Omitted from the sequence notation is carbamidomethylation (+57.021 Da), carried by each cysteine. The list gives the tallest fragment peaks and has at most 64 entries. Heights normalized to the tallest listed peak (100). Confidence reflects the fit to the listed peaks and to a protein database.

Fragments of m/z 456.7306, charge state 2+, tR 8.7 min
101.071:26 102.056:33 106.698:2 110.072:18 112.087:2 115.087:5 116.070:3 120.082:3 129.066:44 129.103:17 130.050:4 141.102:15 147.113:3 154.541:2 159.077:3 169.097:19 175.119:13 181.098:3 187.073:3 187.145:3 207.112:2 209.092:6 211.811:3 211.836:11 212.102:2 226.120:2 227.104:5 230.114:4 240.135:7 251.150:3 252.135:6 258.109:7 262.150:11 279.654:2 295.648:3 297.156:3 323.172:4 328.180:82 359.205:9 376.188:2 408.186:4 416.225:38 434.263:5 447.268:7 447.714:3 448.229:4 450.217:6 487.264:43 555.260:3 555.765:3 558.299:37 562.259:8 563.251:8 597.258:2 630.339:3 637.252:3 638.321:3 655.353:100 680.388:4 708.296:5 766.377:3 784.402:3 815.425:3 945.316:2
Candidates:
- GAEPAAGPSR: confident, 99%
Mods: none; Elemental formula: C37H61N13O14; Precursor error: +0.6 ppm; Explained intensity: 75%; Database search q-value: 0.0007; Organism: Homo sapiens; Residues whose order the peaks leave open: G1-A2
Annotation: a2+ at 101.071, immonium E at 102.056, immonium R-NH3 at 112.087, b2+ at 129.066, internal PA-CO at 141.102, internal PA at 169.097, y1+ at 175.119, internal EP-H2O at 209.092, internal AGP at 226.120, internal EP at 227.104, a3+ at 230.114, internal PAA at 240.135, b3+ at 258.109, y2+ at 262.150, y6++ at 279.654, internal PAAG at 297.156, y7++ at 328.180, y3+ at 359.205, b5-H2O+ at 408.186, y4+ at 416.225, y5+ at 487.264, y6+ at 558.299, y7-NH3+ at 638.321, y7+ at 655.353, y8+ at 784.402

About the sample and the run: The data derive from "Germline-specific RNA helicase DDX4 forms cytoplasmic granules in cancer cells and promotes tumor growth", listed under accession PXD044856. Origin (species): Homo sapiens. Experimental condition: treatment: anti-DDX4 immunoprecipitation; extract: immunoprecipitate. Proteolysis: trypsin. Instrument = LTQ Orbitrap Elite; fragmentation = HCD.